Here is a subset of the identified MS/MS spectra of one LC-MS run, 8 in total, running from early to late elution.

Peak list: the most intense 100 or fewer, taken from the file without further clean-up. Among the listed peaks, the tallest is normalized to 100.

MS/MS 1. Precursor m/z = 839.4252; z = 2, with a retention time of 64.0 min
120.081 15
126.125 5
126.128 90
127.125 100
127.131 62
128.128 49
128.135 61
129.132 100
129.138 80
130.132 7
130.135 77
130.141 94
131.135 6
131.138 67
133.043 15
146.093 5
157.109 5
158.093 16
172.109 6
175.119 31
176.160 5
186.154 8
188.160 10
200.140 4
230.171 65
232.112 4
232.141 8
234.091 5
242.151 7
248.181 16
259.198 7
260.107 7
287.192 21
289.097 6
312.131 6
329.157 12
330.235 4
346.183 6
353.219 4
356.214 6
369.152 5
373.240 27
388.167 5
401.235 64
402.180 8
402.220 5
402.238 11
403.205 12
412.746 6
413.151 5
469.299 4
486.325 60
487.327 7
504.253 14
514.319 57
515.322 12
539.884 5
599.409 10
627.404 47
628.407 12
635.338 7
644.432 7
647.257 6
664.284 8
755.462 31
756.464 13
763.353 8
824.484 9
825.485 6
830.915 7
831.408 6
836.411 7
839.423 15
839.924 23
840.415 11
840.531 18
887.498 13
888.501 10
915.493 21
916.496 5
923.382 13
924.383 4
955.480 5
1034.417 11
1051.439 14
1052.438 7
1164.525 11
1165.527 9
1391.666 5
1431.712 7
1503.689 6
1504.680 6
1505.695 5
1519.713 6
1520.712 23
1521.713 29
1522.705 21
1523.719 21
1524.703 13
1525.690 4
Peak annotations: 175.119 y1 +R; 232.141 y2 +G; 346.183 y3 +N; 403.205 y4 +G; 504.253 y5 +T; 664.284 y6 +C[Carbamidomethyl]; 763.353 y7 +V; 923.382 y8 +C[Carbamidomethyl]; 1051.439 y9 +Q; 1164.525 y10 +L; 287.192 b1 +[TMT6plex]-G; 401.235 b2 +N; 514.319 b3 +L; 627.404 b4 +L; 755.462 b5 +Q; 915.493 b6 +C[Carbamidomethyl]; 157.109 y1-H2O; 158.093 y1-NH3; 329.157 y3-NH3; 647.257 y6-NH3; 1034.417 y9-NH3; 259.198 a1; 373.240 a2; 486.325 a3; 599.409 a4; 887.498 a6; 830.915 precursor-NH3^2+; 839.423 precursor^2+; 232.112 C[Carbamidomethyl]V-CO internal; 242.151 LQ internal; 260.107 C[Carbamidomethyl]V internal; 289.097 QC[Carbamidomethyl] internal; 388.167 QC[Carbamidomethyl]V internal; 402.180 LQC[Carbamidomethyl] internal; 133.043 imm C(cam); 230.171 tag ion; 126.125 reporter ion; 126.128 reporter ion; 127.125 reporter ion; 127.131 reporter ion; 128.128 reporter ion; 128.135 reporter ion; 129.132 reporter ion; 129.138 reporter ion; 130.132 reporter ion; 130.135 reporter ion; 130.141 reporter ion; 131.135 reporter ion; 131.138 reporter ion; 402.238 b2 isotope; 487.327 a3 isotope; 515.322 b3 isotope; 628.407 b4 isotope; 756.464 b5 isotope; 839.924 precursor^2+ isotope; 888.501 a6 isotope; 916.496 b6 isotope; 924.383 y8 isotope; 1052.438 y9 isotope; 1165.527 y10 isotope
Suggested sequence: [TMT6plex]-GNLLQC[Carbamidomethyl]VC[Carbamidomethyl]TGNGR
Est. probability: 99%
Other possibilities: none close
Formula: C64[13C]4H117N22[15N]O22S2
Calculated monoisotopic mass: 1676.8289 Da
Matched intensity: 82%
Residues the ladder does not order: none

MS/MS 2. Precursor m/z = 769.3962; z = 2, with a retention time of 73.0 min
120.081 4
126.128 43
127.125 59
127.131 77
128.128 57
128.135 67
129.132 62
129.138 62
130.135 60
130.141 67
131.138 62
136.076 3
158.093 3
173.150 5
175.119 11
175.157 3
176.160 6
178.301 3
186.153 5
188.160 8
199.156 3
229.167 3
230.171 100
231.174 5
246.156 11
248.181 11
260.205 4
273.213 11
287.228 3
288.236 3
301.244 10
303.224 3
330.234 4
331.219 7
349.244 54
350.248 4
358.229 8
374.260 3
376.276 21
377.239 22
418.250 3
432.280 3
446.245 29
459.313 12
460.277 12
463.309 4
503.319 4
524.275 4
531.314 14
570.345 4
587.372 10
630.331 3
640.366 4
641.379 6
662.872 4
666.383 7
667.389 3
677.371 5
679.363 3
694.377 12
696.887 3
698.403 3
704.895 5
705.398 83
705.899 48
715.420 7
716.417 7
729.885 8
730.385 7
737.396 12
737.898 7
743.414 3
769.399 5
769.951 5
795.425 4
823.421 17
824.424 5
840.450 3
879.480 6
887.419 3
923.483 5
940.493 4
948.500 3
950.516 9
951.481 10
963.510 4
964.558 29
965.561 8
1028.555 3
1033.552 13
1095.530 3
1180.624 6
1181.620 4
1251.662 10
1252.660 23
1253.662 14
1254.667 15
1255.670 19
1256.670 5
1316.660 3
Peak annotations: 376.276 y1 +K[TMT6plex]; 377.239 b1 +[TMT6plex]-F; 524.275 b2 +M[Oxidation]; 887.419 b5 +AYE; 459.313 y2-CH4SO; 587.372 y3-CH4SO; 716.417 y4-CH4SO; 879.480 y5-CH4SO; 950.516 y6-CH4SO; 460.277 b2-CH4SO; 531.314 b3-CH4SO; 694.377 b4-CH4SO; 823.421 b5-CH4SO; 951.481 b6-CH4SO; 349.244 a1; 737.396 precursor-CH4SO^2+; 769.399 precursor^2+; 120.081 imm F; 136.076 imm Y; 230.171 tag ion; 126.128 reporter ion; 127.125 reporter ion; 127.131 reporter ion; 128.128 reporter ion; 128.135 reporter ion; 129.132 reporter ion; 129.138 reporter ion; 130.135 reporter ion; 130.141 reporter ion; 131.138 reporter ion; 231.174 tag ion isotope; 350.248 a1 isotope; 737.898 precursor-CH4SO^2+ isotope; 824.424 b5-CH4SO isotope
Suggested sequence: [TMT6plex]-FM[Oxidation]AYEQM[Oxidation]K[TMT6plex]
Est. probability: 90%
Other possibilities: none close
Formula: C63[13C]8H110N12[15N]2O19S2
Calculated monoisotopic mass: 1536.7722 Da
Matched intensity: 64%
Residues the ladder does not order: A3-E5, Q6-M7

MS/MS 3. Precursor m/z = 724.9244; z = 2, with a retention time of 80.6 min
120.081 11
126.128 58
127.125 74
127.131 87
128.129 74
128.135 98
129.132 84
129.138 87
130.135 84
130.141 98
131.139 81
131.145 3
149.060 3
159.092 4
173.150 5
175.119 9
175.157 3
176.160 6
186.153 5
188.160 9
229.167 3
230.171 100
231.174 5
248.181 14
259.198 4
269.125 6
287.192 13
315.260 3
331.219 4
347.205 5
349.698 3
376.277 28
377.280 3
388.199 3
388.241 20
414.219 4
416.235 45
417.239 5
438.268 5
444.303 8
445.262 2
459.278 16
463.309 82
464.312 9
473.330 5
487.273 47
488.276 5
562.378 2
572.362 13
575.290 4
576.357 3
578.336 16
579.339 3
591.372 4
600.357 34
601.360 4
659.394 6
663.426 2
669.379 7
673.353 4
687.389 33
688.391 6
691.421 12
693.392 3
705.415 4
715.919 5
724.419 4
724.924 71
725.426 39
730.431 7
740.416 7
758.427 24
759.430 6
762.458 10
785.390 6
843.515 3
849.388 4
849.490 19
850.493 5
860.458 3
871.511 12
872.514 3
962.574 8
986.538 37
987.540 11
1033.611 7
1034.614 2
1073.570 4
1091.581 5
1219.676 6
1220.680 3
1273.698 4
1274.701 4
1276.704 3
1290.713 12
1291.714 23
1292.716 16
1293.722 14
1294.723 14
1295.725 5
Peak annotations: 376.277 y1 +K[TMT6plex]; 463.309 y2 +S; 578.336 y3 +D; 691.421 y4 +L; 762.458 y5 +A; 849.490 y6 +S; 962.574 y7 +L; 1033.611 y8 +A; 287.192 b1 +[TMT6plex]-G; 416.235 b2 +E; 487.273 b3 +A; 600.357 b4 +L; 687.389 b5 +S; 758.427 b6 +A; 871.511 b7 +L; 986.538 b8 +D; 1073.570 b9 +S; 669.379 b5-H2O; 740.416 b6-H2O; 259.198 a1; 388.241 a2; 459.278 a3; 572.362 a4; 659.394 a5; 730.431 a6; 843.515 a7; 715.919 precursor-H2O^2+; 724.924 precursor^2+; 230.171 tag ion; 126.128 reporter ion; 127.125 reporter ion; 127.131 reporter ion; 128.129 reporter ion; 128.135 reporter ion; 129.132 reporter ion; 129.138 reporter ion; 130.135 reporter ion; 130.141 reporter ion; 131.139 reporter ion; 131.145 reporter ion; 231.174 tag ion isotope; 377.280 y1 isotope; 417.239 b2 isotope; 464.312 y2 isotope; 488.276 b3 isotope; 579.339 y3 isotope; 601.360 b4 isotope; 688.391 b5 isotope; 725.426 precursor^2+ isotope; 759.430 b6 isotope; 850.493 y6 isotope; 872.514 b7 isotope; 987.540 b8 isotope; 1034.614 y8 isotope
Suggested sequence: [TMT6plex]-GEALSALDSK[TMT6plex]
Est. probability: 99%
Other possibilities: none close
Formula: C57[13C]8H111N13[15N]2O21
Calculated monoisotopic mass: 1447.8288 Da
Matched intensity: 86%
Residues the ladder does not order: none

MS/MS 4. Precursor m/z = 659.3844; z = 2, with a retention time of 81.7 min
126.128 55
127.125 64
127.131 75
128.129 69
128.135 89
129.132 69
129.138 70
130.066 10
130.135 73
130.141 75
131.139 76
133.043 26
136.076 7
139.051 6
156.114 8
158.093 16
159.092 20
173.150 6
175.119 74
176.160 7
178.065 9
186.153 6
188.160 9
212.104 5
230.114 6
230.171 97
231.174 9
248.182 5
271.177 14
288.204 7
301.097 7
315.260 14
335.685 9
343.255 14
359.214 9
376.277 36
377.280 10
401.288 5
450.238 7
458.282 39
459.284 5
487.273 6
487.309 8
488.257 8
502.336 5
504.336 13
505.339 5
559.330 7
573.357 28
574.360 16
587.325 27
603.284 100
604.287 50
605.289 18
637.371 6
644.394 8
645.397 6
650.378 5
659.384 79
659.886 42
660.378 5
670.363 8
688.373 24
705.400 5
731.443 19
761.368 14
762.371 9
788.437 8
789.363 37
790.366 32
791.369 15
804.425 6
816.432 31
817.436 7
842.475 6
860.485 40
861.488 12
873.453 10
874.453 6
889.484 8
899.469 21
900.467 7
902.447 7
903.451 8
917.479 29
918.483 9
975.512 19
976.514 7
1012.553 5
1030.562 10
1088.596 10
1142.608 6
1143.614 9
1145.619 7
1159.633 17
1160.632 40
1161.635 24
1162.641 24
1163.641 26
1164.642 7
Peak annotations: 175.119 y1 +R; 288.204 y2 +L; 401.288 y3 +L; 502.336 y4 +T; 731.443 y6 +TQ; 860.485 y7 +E; 975.512 y8 +D; 488.257 y8^2+; 343.255 b1 +[TMT6plex]-L; 458.282 b2 +D; 587.325 b3 +E; 688.373 b4 +T; 816.432 b5 +Q; 917.479 b6 +T; 1030.562 b7 +L; 158.093 y1-NH3; 271.177 y2-NH3; 842.475 y7-H2O; 670.363 b4-H2O; 899.469 b6-H2O; 1012.553 b7-H2O; 315.260 a1; 559.330 a3; 660.378 a4; 788.437 a5; 889.484 a6; 650.378 precursor-H2O^2+; 659.384 precursor^2+; 230.171 tag ion; 126.128 reporter ion; 127.125 reporter ion; 127.131 reporter ion; 128.129 reporter ion; 128.135 reporter ion; 129.132 reporter ion; 129.138 reporter ion; 130.135 reporter ion; 130.141 reporter ion; 131.139 reporter ion; 231.174 tag ion isotope; 459.284 b2 isotope; 659.886 precursor^2+ isotope; 817.436 b5 isotope; 861.488 y7 isotope; 900.467 b6-H2O isotope; 918.483 b6 isotope; 976.514 y8 isotope
Suggested sequence: [TMT6plex]-LDETQTLLR
Est. probability: 99%
Other possibilities: none close
Formula: C54[13C]4H101N14[15N]O19
Calculated monoisotopic mass: 1316.7503 Da
Matched intensity: 65%
Residues the ladder does not order: none

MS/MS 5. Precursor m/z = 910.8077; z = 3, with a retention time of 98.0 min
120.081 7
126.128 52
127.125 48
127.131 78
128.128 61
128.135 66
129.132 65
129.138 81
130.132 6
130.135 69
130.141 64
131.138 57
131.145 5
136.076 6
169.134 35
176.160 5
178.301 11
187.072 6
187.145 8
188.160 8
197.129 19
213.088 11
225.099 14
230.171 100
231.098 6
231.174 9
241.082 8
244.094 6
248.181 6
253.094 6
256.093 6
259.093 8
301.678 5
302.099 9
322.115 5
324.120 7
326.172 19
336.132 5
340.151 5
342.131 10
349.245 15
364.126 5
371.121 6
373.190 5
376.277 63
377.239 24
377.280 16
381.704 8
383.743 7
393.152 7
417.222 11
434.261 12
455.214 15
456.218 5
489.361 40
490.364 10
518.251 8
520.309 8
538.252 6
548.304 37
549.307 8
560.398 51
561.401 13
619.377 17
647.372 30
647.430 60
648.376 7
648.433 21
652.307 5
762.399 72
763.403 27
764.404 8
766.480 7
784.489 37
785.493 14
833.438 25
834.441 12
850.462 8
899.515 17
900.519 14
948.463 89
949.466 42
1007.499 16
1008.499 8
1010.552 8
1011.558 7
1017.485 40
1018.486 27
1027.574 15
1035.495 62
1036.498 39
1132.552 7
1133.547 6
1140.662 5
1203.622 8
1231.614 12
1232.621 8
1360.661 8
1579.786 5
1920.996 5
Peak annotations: 376.277 y1 +K[TMT6plex]; 489.361 y2 +L; 560.398 y3 +A; 647.430 y4 +S; 784.489 y5 +H; 899.515 y6 +D; 1027.574 y7 +Q; 1140.662 y8 +I; 377.239 b1 +[TMT6plex]-F; 434.261 b2 +G; 548.304 b3 +N; 647.372 b4 +V; 762.399 b5 +D; 833.438 b6 +A; 948.463 b7 +D; 1035.495 b8 +S; 1132.552 b9 +P; 1231.614 b10 +V; 1360.661 b11 +E; 766.480 y5-H2O; 383.743 y5-H2O^2+; 1010.552 y7-NH3; 1017.485 b8-H2O; 349.245 a1; 520.309 a3; 619.377 a4; 1007.499 a8; 1203.622 a10; 169.134 PV-CO internal; 187.072 DA internal; 197.129 PV internal; 213.088 ET-H2O internal; 225.099 HS internal; 231.098 ET internal; 241.082 EE-H2O internal; 244.094 QD internal; 253.094 DH internal; 259.093 EE internal; 302.099 DAD internal; 326.172 PVE internal; 455.214 PVEE internal; 120.081 imm F; 230.171 tag ion; 126.128 reporter ion; 127.125 reporter ion; 127.131 reporter ion; 128.128 reporter ion; 128.135 reporter ion; 129.132 reporter ion; 129.138 reporter ion; 130.132 reporter ion; 130.135 reporter ion; 130.141 reporter ion; 131.138 reporter ion; 131.145 reporter ion; 231.174 tag ion isotope; 377.280 y1 isotope; 456.218 PVEE internal isotope; 490.364 y2 isotope; 549.307 b3 isotope; 561.401 y3 isotope; 648.376 b4 isotope; 648.433 y4 isotope; 763.403 b5 isotope; 764.404 b5 2nd isotope; 785.493 y5 isotope; 834.441 b6 isotope; 900.519 y6 isotope; 949.466 b7 isotope; 1008.499 a8 isotope; 1011.558 y7-NH3 isotope; 1018.486 b8-H2O isotope; 1036.498 b8 isotope; 1133.547 b9 isotope; 1232.621 b10 isotope
Suggested sequence: [TMT6plex]-FGNVDADSPVEETIQDHSALK[TMT6plex]
Est. probability: 99%
Other possibilities: none close
Formula: C113[13C]8H190N28[15N]2O41
Calculated monoisotopic mass: 2729.3914 Da
Matched intensity: 92%
Residues the ladder does not order: E12-T13

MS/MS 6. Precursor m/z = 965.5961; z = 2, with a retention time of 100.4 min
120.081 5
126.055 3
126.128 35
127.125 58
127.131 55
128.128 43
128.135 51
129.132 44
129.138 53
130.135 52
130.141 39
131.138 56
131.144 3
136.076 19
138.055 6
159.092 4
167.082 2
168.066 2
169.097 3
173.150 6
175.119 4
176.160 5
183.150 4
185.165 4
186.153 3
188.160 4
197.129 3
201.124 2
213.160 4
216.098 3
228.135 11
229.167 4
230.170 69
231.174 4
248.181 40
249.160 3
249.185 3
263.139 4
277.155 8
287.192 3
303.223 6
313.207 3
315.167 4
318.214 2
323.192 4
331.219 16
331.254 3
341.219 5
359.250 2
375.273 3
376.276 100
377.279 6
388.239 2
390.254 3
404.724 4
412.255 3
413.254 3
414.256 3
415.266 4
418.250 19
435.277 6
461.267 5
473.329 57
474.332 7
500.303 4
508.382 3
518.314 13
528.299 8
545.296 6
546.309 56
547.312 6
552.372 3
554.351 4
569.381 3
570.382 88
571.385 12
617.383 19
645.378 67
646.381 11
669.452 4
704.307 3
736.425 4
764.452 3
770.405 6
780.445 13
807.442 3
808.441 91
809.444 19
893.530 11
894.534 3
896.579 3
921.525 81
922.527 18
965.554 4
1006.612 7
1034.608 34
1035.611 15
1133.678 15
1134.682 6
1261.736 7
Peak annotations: 376.276 y1 +K[TMT6plex]; 473.329 y2 +P; 570.382 y3 +P; 669.452 y4 +V; 896.579 y6 +VQ; 331.219 b1 +[TMT6plex]-T; 418.250 b2 +S; 546.309 b3 +Q; 645.378 b4 +V; 808.441 b5 +Y; 921.525 b6 +L; 1034.608 b7 +I; 1133.678 b8 +V; 1261.736 b9 +Q; 359.250 y1-NH3; 552.372 y3-H2O; 528.299 b3-H2O; 303.223 a1; 390.254 a2; 518.314 a3; 617.383 a4; 780.445 a5; 893.530 a6; 1006.612 a7; 185.165 IV-CO internal; 197.129 VP internal; 213.160 IV internal; 216.098 SQ internal; 228.135 QV internal; 249.160 YL-CO internal; 263.139 VY internal; 277.155 YL internal; 315.167 SQV internal; 341.219 IVQ internal; 136.076 imm Y; 230.170 tag ion; 126.128 reporter ion; 127.125 reporter ion; 127.131 reporter ion; 128.128 reporter ion; 128.135 reporter ion; 129.132 reporter ion; 129.138 reporter ion; 130.135 reporter ion; 130.141 reporter ion; 131.138 reporter ion; 131.144 reporter ion; 231.174 tag ion isotope; 377.279 y1 isotope; 474.332 y2 isotope; 547.312 b3 isotope; 571.385 y3 isotope; 646.381 b4 isotope; 809.444 b5 isotope; 894.534 a6 isotope; 922.527 b6 isotope; 1035.611 b7 isotope; 1134.682 b8 isotope
Suggested sequence: [TMT6plex]-TSQVYLIVQVPPK[TMT6plex]
Est. probability: 99%
Other possibilities: none close
Formula: C85[13C]8H154N18[15N]2O23
Calculated monoisotopic mass: 1929.1705 Da
Matched intensity: 89%
Residues the ladder does not order: none

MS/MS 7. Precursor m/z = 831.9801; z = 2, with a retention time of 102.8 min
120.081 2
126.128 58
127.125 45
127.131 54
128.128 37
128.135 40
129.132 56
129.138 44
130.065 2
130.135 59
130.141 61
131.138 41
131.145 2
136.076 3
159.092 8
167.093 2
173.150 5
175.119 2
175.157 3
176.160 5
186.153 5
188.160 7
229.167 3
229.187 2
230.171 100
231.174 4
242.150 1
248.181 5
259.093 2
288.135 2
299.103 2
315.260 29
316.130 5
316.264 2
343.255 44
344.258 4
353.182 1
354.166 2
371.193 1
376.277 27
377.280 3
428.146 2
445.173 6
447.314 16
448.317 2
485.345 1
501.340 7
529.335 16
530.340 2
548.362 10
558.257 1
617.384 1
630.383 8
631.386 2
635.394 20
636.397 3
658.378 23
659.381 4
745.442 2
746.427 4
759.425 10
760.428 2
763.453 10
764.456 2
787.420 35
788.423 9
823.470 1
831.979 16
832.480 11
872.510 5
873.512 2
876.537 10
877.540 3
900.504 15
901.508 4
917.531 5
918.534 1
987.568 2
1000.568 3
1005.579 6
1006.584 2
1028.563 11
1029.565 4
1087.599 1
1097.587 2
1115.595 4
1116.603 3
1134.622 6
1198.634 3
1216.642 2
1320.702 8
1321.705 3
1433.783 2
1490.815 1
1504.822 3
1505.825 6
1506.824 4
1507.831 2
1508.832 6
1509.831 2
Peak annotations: 376.277 y1 +K[TMT6plex]; 447.314 y2 +A; 548.362 y3 +T; 635.394 y4 +S; 763.453 y5 +Q; 876.537 y6 +L; 1005.579 y7 +E; 1134.622 y8 +E; 1320.702 y9 +W; 343.255 b1 +[TMT6plex]-L; 529.335 b2 +W; 658.378 b3 +E; 787.420 b4 +E; 900.504 b5 +L; 1028.563 b6 +Q; 1115.595 b7 +S; 1216.642 b8 +T; 617.384 y4-H2O; 745.442 y5-H2O; 746.427 y5-NH3; 987.568 y7-H2O; 1097.587 b7-H2O; 1198.634 b8-H2O; 315.260 a1; 501.340 a2; 630.383 a3; 759.425 a4; 872.510 a5; 1000.568 a6; 1087.599 a7; 823.470 precursor-NH3^2+; 831.979 precursor^2+; 242.150 LQ internal; 259.093 EE internal; 288.135 WE-CO internal; 316.130 WE internal; 353.182 ELQ-H2O internal; 371.193 ELQ internal; 445.173 WEE internal; 558.257 WEEL internal; 159.092 imm W; 230.171 tag ion; 126.128 reporter ion; 127.125 reporter ion; 127.131 reporter ion; 128.128 reporter ion; 128.135 reporter ion; 129.132 reporter ion; 129.138 reporter ion; 130.135 reporter ion; 130.141 reporter ion; 131.138 reporter ion; 131.145 reporter ion; 231.174 tag ion isotope; 316.264 a1 isotope; 344.258 b1 isotope; 377.280 y1 isotope; 448.317 y2 isotope; 530.340 b2 isotope; 631.386 a3 isotope; 636.397 y4 isotope; 659.381 b3 isotope; 760.428 a4 isotope; 764.456 y5 isotope; 788.423 b4 isotope; 832.480 precursor^2+ isotope; 873.512 a5 isotope; 877.540 y6 isotope; 901.508 b5 isotope; 1006.584 y7 isotope; 1029.565 b6 isotope; 1116.603 b7 isotope; 1321.705 y9 isotope
Suggested sequence: [TMT6plex]-LWEELQSTAK[TMT6plex]
Est. probability: 99%
Other possibilities: none close
Formula: C70[13C]8H125N15[15N]2O22
Calculated monoisotopic mass: 1661.9394 Da
Matched intensity: 93%
Residues the ladder does not order: none

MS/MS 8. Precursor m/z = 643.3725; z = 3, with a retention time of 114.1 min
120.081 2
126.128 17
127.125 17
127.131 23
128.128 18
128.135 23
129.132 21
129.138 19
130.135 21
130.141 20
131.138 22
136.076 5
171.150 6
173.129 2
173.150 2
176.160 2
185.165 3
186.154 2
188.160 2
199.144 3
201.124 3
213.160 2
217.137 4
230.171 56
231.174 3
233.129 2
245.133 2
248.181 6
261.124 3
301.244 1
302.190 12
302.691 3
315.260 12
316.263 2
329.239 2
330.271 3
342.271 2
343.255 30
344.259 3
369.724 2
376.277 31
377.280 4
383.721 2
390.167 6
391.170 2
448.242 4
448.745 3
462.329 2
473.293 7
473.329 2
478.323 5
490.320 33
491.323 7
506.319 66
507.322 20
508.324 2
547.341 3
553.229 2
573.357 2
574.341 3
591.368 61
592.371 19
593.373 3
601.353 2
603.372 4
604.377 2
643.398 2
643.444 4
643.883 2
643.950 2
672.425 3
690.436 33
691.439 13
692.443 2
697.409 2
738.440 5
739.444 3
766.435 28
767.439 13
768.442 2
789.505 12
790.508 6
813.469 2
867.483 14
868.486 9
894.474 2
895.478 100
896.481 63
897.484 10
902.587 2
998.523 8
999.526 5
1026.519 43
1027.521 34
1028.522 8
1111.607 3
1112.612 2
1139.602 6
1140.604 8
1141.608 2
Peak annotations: 376.277 y1 +K[TMT6plex]; 490.320 y2 +N; 591.368 y3 +T; 690.436 y4 +V; 789.505 y5 +V; 902.587 y6 +L; 343.255 b1 +[TMT6plex]-I; 506.319 b2 +Y; 603.372 b3 +P; 766.435 b4 +Y; 895.478 b5 +E; 1026.519 b6 +M; 1139.602 b7 +L; 473.293 y2-NH3; 573.357 y3-H2O; 574.341 y3-NH3; 672.425 y4-H2O; 315.260 a1; 478.323 a2; 738.440 a4; 867.483 a5; 998.523 a6; 1111.607 a7; 171.150 VV-CO internal; 173.129 VT-CO internal; 185.165 LV-CO internal; 199.144 VV internal; 201.124 VT internal; 213.160 LV internal; 217.137 ML-CO internal; 233.129 YP-CO internal; 245.133 ML internal; 261.124 YP internal; 390.167 PYE internal; 553.229 YPYE internal; 136.076 imm Y; 230.171 tag ion; 126.128 reporter ion; 127.125 reporter ion; 127.131 reporter ion; 128.128 reporter ion; 128.135 reporter ion; 129.132 reporter ion; 129.138 reporter ion; 130.135 reporter ion; 130.141 reporter ion; 131.138 reporter ion; 231.174 tag ion isotope; 316.263 a1 isotope; 344.259 b1 isotope; 377.280 y1 isotope; 391.170 PYE internal isotope; 491.323 y2 isotope; 507.322 b2 isotope; 508.324 b2 2nd isotope; 592.371 y3 isotope; 593.373 y3 2nd isotope; 604.377 b3 isotope; 691.439 y4 isotope; 692.443 y4 2nd isotope; 739.444 a4 isotope; 767.439 b4 isotope; 768.442 b4 2nd isotope; 790.508 y5 isotope; 868.486 a5 isotope; 896.481 b5 isotope; 897.484 b5 2nd isotope; 999.526 a6 isotope; 1027.521 b6 isotope; 1028.522 b6 2nd isotope; 1112.612 a7 isotope; 1140.604 b7 isotope; 1141.608 b7 2nd isotope
Suggested sequence: [TMT6plex]-IYPYEMLVVTNK[TMT6plex]
Est. probability: 99%
Other possibilities: none close
Formula: C85[13C]8H148N16[15N]2O23S
Calculated monoisotopic mass: 1927.0895 Da
Matched intensity: 94%
Residues the ladder does not order: none

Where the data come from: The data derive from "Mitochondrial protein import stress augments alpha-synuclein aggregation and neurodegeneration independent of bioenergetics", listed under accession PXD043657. The sample is from Mus musculus. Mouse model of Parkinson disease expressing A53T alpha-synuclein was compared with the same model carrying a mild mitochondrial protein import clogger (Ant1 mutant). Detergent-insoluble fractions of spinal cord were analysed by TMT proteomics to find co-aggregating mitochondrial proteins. The sample: material: spinal cord, Triton X-100 insoluble fraction; extract: 0.5% Triton X-100 insoluble fraction. Protein digestion was performed with trypsin. Which instrument? Orbitrap Fusion Lumos.